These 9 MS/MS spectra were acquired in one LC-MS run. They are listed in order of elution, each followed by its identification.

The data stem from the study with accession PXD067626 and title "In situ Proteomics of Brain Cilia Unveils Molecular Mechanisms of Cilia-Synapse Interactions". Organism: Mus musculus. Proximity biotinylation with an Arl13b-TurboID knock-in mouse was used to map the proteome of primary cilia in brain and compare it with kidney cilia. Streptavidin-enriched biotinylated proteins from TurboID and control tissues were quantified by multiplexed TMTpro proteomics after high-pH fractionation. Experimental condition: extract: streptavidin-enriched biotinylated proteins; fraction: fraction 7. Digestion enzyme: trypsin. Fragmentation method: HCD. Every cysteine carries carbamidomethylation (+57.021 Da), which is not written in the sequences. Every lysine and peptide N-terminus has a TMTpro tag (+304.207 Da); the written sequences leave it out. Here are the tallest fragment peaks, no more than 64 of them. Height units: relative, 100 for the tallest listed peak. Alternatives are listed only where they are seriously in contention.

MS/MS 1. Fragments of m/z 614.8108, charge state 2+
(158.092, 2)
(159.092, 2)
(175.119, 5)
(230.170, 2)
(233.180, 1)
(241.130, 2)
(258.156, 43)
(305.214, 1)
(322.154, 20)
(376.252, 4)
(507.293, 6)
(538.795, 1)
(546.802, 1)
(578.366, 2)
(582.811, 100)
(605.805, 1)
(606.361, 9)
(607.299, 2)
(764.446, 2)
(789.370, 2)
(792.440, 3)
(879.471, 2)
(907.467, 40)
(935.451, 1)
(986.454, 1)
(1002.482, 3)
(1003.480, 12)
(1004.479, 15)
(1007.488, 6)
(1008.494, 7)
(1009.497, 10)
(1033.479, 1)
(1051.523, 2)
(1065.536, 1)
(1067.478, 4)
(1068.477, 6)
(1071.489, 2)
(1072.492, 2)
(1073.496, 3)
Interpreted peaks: p-CH4SO++ at 582.811; y2-CH4SO at 258.156; b5 at 907.467; y2 at 322.154; b3 at 606.361; b2 at 507.293; y1 at 175.119; b1 at 376.252; b4 at 792.440; a4 at 764.446; y1-NH3 at 158.092; a3 at 578.366; imm. W at 159.092; y6-CH4SO at 789.370; a5 at 879.471; p-H2O++ at 605.805; whole tag at 305.214
First choice: AMVWDM(+15.99)R [0.99]
Intensity explained: 74%

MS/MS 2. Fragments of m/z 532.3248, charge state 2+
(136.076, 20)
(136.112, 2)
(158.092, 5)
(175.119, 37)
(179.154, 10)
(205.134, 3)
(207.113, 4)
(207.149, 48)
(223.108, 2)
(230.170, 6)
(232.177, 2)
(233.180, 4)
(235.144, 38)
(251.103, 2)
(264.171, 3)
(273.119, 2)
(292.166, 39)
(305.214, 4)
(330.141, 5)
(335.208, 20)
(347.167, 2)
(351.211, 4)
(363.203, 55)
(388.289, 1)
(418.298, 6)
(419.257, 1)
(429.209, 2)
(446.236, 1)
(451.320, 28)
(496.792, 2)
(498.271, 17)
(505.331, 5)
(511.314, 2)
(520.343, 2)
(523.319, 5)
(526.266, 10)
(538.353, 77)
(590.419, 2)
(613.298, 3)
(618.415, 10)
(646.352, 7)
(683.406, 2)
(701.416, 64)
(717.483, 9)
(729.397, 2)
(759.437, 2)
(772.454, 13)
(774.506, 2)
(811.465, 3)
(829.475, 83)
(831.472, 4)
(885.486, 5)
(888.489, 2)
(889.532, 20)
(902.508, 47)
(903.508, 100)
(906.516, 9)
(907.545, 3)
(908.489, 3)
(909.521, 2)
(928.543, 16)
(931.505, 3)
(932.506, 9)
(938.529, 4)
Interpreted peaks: y1 at 175.119; b6 at 889.532; b3 at 618.415; b4 at 717.483; y6 at 646.352; b1 at 418.298; y3-NH3 at 330.141; p-H2O++ at 523.319; b2 at 505.331; y1-NH3 at 158.092; whole tag at 305.214; y4-NH3 at 429.209; y2-NH3 at 273.119; b5 at 774.506; y3 at 347.167; a3 at 590.419; y4 at 446.236
First choice: LSLVGDR [0.90]
Intensity explained: 14%

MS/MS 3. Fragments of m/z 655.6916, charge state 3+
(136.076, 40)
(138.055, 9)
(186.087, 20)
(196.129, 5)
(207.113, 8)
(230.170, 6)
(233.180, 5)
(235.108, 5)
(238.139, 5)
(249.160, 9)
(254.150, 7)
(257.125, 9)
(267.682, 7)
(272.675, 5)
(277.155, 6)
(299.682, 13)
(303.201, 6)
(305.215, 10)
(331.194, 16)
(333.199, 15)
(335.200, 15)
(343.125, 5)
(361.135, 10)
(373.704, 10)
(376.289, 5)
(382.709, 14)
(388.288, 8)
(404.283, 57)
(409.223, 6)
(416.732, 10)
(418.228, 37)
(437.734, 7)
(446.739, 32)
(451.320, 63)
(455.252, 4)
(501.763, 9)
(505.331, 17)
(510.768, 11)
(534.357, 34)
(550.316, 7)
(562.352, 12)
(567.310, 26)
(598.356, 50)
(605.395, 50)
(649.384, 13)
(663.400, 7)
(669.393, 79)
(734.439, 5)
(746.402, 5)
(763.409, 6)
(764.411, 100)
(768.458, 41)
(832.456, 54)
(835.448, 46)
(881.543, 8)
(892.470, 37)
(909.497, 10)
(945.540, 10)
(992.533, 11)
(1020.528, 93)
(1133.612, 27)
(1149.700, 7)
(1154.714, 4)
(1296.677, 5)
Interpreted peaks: b5 at 764.411; b8 at 1020.528; y3 at 669.393; y1 at 451.320; b1 at 404.283; y4 at 832.456; y3-CH4SO at 605.395; y2 at 598.356; b6 at 835.448; y4-CH4SO at 768.458; imm. Y at 136.076; b7 at 892.470; a3 at 534.357; b9 at 1133.612; internal GQ at 186.087; b2 at 505.331; y3++ at 335.200; b4 at 649.384; y2++ at 299.682; b3 at 562.352; a8 at 992.533; internal TGSD at 361.135; whole tag at 305.215; y5 at 945.540; y4++ at 416.732; internal LY-CO at 249.160; internal AGQ at 257.125; y5-CH4SO at 881.543; internal YA-CO at 207.113; y2-CH4SO++ at 267.682; internal LY at 277.155; y3-CH4SO++ at 303.201; b10 at 1296.677; internal YA at 235.108; a1 at 376.289; b5-H2O at 746.402
First choice: VTGSDAGQLYAM(+15.99)K [0.99]
Intensity explained: 77%

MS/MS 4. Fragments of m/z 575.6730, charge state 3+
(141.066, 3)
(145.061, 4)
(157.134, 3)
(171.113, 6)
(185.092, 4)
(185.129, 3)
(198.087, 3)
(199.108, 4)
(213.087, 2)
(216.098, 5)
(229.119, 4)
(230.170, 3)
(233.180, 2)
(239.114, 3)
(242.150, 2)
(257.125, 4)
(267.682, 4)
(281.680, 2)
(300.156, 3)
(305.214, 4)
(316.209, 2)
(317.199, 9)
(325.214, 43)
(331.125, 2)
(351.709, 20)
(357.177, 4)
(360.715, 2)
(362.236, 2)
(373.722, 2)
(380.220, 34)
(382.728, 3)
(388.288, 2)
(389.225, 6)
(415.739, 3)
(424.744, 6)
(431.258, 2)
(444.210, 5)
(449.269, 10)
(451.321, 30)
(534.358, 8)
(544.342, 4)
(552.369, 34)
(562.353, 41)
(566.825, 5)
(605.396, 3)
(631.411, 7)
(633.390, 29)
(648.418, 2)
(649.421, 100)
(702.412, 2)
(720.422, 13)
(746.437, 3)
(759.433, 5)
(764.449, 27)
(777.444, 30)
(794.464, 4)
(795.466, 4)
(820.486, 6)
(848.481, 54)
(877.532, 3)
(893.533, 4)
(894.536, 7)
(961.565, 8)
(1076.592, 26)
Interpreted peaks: y3 at 649.421; b7 at 848.481; y3++ at 325.214; b3 at 562.353; y2 at 552.369; y1 at 451.321; b6 at 777.444; b4 at 633.390; y4 at 764.449; b9 at 1076.592; b5 at 720.422; b2 at 449.269; b8 at 961.565; a3 at 534.358; y3-H2O at 631.411; a7 at 820.486; internal PT-CO at 171.113; internal ASG at 216.098; b6-H2O at 759.433; internal LD at 229.119; internal SG at 145.061; internal GALD at 357.177; y2-H2O++ at 267.682; internal DP-CO at 185.092; b3-H2O at 544.342; whole tag at 305.214; internal PT at 199.108; y4++ at 382.728; internal ALD at 300.156; y5 at 877.532; internal LA-CO at 157.134; a4 at 605.396; y4-H2O at 746.437; internal ASG-H2O at 198.087; internal LA at 185.129; b5-H2O at 702.412; y4-H2O++ at 373.722; b2-H2O at 431.258; internal GAL at 242.150; y3-H2O++ at 316.209; b1 at 362.236; internal DP at 213.087
First choice: GSLASGALDPTK [0.99]
Intensity explained: 81%

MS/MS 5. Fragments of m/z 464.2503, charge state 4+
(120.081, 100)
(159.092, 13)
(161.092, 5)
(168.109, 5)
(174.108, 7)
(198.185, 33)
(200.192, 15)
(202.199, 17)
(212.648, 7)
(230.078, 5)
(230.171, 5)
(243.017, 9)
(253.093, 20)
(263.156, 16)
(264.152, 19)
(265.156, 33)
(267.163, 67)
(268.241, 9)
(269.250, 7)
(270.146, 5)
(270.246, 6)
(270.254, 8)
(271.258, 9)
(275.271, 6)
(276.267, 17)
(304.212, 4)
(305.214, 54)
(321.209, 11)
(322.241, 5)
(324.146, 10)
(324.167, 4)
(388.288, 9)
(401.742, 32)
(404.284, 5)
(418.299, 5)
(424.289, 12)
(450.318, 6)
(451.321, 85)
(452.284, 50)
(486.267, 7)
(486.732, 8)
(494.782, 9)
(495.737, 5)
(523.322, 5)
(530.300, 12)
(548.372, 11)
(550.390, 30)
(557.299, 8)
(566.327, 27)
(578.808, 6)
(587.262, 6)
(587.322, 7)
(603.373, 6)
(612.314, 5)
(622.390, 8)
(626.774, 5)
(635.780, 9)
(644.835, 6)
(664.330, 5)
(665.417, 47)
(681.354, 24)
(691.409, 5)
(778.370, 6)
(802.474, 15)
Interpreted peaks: imm. F at 120.081; y1 at 451.321; whole tag at 305.214; b1 at 452.284; y3 at 665.417; y4++ at 401.742; y2 at 550.390; b2 at 566.327; b3 at 681.354; internal HD at 253.093; y4 at 802.474; imm. W at 159.092; y6++ at 530.300; a1 at 424.289; internal WH at 324.146; y5++ at 494.782; y5-NH3++ at 486.267; y7++ at 587.322; y7-NH3++ at 578.808; y8++ at 644.835; b4-NH3 at 778.370; internal ND at 230.078; b3-NH3 at 664.330
First choice: FNDNAWHDVK [0.99]
Intensity explained: 57%

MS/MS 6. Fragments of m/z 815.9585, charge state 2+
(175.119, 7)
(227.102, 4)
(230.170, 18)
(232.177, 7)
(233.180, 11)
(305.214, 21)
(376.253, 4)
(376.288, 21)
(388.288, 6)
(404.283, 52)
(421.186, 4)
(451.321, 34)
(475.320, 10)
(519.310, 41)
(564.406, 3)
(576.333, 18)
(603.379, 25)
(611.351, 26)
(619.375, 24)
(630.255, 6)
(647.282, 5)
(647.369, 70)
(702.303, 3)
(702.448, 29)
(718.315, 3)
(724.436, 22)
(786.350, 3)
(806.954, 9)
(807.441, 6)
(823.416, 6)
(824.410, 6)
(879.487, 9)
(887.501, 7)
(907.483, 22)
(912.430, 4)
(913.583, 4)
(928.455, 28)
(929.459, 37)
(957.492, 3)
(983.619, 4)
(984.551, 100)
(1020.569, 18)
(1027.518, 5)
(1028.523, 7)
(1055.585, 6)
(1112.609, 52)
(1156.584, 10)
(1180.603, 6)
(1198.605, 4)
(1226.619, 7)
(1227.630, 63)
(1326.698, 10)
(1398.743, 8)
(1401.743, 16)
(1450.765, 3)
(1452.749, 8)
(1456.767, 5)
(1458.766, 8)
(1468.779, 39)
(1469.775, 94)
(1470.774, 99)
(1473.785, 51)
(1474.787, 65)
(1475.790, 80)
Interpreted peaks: y5 at 984.551; b4 at 647.369; y8 at 1227.630; b1 at 404.283; y7 at 1112.609; b2 at 519.310; y1 at 451.321; y2 at 611.351; a4 at 619.375; b6 at 907.483; y3 at 724.436; whole tag at 305.214; a1 at 376.288; b7 at 1020.569; b3 at 576.333; p-H2O++ at 806.954; a6 at 879.487; y4 at 887.501; b8 at 1180.603; y6 at 1055.585; p-NH3++ at 807.441
First choice: VDGAPYLCK [0.99]
Intensity explained: 45%

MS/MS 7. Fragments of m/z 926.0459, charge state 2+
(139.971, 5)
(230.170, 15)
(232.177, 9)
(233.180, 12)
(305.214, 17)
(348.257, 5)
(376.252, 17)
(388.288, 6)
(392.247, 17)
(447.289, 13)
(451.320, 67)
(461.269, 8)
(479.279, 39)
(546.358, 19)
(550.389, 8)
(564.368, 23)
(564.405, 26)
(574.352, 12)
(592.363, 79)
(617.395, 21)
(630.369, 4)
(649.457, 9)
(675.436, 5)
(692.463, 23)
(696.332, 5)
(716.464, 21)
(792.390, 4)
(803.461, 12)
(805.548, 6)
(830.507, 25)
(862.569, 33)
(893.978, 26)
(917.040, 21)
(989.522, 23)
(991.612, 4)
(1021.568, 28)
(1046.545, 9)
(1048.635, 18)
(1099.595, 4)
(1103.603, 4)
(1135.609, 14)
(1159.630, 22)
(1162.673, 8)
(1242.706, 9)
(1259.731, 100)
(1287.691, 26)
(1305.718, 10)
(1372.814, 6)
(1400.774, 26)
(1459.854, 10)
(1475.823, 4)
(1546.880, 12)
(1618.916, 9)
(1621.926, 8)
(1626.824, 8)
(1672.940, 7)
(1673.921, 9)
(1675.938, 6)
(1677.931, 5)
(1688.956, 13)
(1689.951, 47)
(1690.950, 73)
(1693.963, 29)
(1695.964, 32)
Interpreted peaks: y9 at 1259.731; b3 at 592.363; y1 at 451.320; b2 at 479.279; y5 at 862.569; b11 at 1400.774; y2 at 564.405; b10 at 1287.691; b7 at 989.522; y3 at 692.463; a3 at 564.368; b9 at 1159.630; p-H2O++ at 917.040; y7 at 1048.635; b1 at 392.247; whole tag at 305.214; b5 at 803.461; b3-H2O at 574.352; y11 at 1459.854; b8 at 1046.545; y9-NH3 at 1242.706; y8 at 1162.673; b2-H2O at 461.269; y4 at 805.548; y10 at 1372.814; y3-NH3 at 675.436; y6 at 991.612; y9++ at 630.369
First choice: SSLPNGEGLQLK [0.99]
Intensity explained: 55%

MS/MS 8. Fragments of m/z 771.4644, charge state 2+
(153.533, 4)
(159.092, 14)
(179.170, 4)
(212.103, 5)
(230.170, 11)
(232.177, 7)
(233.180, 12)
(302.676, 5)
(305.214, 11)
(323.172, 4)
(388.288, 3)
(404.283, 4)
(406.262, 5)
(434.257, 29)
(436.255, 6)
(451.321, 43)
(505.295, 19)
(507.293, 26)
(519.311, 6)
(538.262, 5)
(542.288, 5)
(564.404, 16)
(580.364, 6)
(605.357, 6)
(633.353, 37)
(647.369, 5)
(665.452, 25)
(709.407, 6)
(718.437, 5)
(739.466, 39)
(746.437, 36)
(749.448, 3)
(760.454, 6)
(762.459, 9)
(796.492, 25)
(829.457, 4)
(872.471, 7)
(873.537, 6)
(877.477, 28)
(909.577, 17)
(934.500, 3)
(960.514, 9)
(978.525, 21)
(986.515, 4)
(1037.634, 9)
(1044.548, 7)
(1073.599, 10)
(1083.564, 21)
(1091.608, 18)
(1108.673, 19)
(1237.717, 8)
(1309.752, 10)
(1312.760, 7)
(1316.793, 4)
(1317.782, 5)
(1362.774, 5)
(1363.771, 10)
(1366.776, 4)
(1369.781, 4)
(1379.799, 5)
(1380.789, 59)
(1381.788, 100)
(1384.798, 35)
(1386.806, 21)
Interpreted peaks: y1 at 451.321; b3 at 633.353; b4 at 746.437; b1 at 434.257; b5 at 877.477; y4 at 796.492; y3 at 665.452; b6 at 978.525; y7 at 1108.673; b2 at 505.295; b7 at 1091.608; y5 at 909.577; y2 at 564.404; whole tag at 305.214; b7-H2O at 1073.599; p-H2O++ at 762.459; b6-H2O at 960.514; y6 at 1037.634; a3 at 605.357; a4 at 718.437; a1 at 406.262
First choice: EAQLMTLK [0.99]
Intensity explained: 44%

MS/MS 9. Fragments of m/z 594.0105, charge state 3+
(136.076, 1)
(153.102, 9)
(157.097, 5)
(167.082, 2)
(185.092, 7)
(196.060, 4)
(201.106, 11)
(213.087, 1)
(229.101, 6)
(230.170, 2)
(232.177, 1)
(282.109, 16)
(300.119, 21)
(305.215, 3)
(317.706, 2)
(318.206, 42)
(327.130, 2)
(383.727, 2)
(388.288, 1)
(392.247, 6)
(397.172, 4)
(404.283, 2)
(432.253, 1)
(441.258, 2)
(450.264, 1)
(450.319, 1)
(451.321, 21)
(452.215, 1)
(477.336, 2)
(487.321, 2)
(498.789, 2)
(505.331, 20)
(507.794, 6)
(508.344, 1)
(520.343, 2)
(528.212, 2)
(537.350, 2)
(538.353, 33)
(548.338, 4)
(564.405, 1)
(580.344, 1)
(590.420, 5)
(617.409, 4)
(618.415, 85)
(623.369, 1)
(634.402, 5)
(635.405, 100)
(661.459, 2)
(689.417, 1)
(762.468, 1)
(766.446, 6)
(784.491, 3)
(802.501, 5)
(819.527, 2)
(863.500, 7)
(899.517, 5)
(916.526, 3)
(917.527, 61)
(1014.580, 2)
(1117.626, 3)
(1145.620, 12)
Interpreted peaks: y3 at 635.405; b3 at 618.415; b6 at 917.527; y3++ at 318.206; y2 at 538.353; internal PSD at 300.119; y1 at 451.321; b2 at 505.331; internal PSD-H2O at 282.109; b8 at 1145.620; internal PM-CO at 201.106; internal PS at 185.092; y5 at 863.500; internal PM at 229.101; b1 at 392.247; y4 at 766.446; b6-H2O at 899.517; b5 at 802.501; a3 at 590.420; internal PS-CO at 157.097; internal PSDP at 397.172; a8 at 1117.626; b5-H2O at 784.491; whole tag at 305.215; internal PSDPM at 528.212; a2 at 477.336; b7 at 1014.580; b2-H2O at 487.321; internal PS-H2O at 167.082; y4++ at 383.727; y2-H2O at 520.343; internal DP at 213.087; y5++ at 432.253
First choice: SLLPSDPMPSK [0.99]
Intensity explained: 88%